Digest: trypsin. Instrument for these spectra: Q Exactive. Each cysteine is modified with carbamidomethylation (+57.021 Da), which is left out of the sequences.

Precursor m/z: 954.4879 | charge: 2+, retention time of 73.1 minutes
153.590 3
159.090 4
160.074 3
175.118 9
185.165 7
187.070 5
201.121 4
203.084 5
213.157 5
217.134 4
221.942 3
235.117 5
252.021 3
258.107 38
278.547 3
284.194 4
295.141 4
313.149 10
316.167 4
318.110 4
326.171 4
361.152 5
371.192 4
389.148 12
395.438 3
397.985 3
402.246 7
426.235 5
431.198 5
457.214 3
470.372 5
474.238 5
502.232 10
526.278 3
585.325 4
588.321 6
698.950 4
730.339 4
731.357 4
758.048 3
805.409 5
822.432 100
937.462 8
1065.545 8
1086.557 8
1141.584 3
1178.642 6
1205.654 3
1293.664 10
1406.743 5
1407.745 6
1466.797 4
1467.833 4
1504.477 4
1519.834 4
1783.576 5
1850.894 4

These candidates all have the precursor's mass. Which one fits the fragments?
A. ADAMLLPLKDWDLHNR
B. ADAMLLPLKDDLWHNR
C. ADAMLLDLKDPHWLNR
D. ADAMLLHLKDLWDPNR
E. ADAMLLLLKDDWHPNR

Answer: C
b and y ions with a match: 8 for A, 8 for B, 16 for C, 9 for D and 8 for E.

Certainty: very high
Fragment ions:
y6	822.432
b3	258.107
b4	389.148
y10	1293.664
b5	502.232
y1	175.118
y7	937.462
y8	1065.545
b10	1086.557
y3	402.246
y9	1178.642
y4	588.321
y11 13C	1407.745
y11	1406.743
internal-PH	235.117
a5	474.238
y6-NH3	805.409
a4	361.152
b2	187.070
internal-AM	203.084
internal-DAM	318.110
b7	730.339
internal-AML	316.167
immonium W	159.090
y12	1519.834